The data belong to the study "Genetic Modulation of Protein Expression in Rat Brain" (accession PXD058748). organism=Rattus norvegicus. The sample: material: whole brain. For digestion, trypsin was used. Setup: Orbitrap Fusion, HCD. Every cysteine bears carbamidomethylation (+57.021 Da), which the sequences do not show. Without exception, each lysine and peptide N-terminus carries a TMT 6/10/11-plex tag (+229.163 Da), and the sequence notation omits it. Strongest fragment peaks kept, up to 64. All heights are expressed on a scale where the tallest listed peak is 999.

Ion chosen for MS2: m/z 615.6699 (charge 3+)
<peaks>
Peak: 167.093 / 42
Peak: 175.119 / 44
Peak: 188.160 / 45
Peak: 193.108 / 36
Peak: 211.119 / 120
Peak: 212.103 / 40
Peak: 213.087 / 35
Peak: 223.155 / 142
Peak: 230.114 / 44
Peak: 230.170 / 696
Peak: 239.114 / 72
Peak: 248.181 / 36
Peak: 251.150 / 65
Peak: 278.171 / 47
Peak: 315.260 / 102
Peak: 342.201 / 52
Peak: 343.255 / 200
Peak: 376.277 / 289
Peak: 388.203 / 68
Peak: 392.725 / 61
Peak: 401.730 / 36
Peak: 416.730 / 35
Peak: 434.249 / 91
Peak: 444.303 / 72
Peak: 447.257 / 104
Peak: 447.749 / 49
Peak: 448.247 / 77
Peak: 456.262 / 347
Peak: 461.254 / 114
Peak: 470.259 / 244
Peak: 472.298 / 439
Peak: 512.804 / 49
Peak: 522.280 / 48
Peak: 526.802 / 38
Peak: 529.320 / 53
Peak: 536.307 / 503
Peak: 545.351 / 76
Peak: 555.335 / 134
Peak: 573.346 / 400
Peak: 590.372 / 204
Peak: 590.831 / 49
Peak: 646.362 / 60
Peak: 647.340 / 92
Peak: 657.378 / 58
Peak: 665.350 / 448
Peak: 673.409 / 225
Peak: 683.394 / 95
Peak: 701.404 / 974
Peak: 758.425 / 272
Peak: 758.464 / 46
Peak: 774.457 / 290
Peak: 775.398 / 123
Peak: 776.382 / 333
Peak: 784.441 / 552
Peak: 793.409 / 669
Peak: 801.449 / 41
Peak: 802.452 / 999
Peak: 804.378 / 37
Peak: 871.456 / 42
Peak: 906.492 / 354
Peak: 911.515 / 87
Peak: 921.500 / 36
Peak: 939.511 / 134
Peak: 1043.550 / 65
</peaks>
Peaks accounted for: 211.119 TH-CO internal, 212.103 TQ-H2O internal, 223.155 HI-CO internal, 230.114 TQ internal, 230.170 cleaved tag, 239.114 TH internal, 251.150 HI internal, 315.260 a1, 343.255 b1, 376.277 y1, 388.203 y4-H2O^2, 444.303 a2, 461.254 b6-H2O^2, 470.259 b6^2, 472.298 b2, 522.280 y6^2, 526.802 b7^2, 536.307 y2, 545.351 a3, 555.335 b3-H2O, 573.346 b3, 590.831 b8^2, 647.340 y3-H2O, 665.350 y3, 673.409 a4, 683.394 b4-H2O, 701.404 b4, 774.457 a5, 775.398 y4-H2O, 776.382 y4-NH3, 784.441 b5-H2O, 793.409 y4, 802.452 b5, 906.492 y5, 911.515 a6, 921.500 b6-H2O, 939.511 b6, 1043.550 y6
Sequence: LETQTHIQECK, probability 99%
Modifications: only the fixed ones
Backbone bonds with an ion: 10 of 10
Source protein: Mucolipin TRP cation channel 1 (Mcoln1, D3ZRF9)
Protein's organism: Rattus norvegicus
Order taken from the database: none